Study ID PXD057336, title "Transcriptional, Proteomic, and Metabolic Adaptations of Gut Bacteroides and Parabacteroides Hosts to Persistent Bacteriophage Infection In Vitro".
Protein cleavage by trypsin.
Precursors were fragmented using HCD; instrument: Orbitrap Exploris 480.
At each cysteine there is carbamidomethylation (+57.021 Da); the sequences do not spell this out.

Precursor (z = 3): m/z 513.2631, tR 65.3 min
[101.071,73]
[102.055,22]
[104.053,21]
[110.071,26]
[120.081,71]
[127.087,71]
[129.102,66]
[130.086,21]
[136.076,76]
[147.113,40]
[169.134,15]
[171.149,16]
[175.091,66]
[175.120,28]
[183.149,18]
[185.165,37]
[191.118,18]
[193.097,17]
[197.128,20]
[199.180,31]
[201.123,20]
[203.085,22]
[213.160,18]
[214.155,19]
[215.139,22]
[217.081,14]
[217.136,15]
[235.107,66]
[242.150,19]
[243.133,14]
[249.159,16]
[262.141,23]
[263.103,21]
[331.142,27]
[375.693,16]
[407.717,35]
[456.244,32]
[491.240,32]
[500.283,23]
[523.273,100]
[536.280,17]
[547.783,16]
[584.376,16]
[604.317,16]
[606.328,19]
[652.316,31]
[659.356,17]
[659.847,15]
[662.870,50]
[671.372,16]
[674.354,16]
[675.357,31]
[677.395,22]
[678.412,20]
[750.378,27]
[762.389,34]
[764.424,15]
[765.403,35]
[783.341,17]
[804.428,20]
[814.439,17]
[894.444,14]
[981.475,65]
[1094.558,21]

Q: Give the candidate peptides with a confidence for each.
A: AMQLISELEPHNR
Probability: 95%
Could also be: -

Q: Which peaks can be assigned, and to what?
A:
- 523.273: y4
- 101.071: imm. Q
- 175.091: a2
- 981.475: y8
- 765.403: y6
- 491.240: y8^2
- 652.316: y5
- 175.120: y1
- 331.142: b3
- 110.071: imm. H
- 262.141: y4^2
- 102.055: imm. E
- 203.085: b2
- 104.053: imm. M
- 1094.558: y9
- 547.783: y9^2
- 659.847: y11-17^2
- 894.444: y7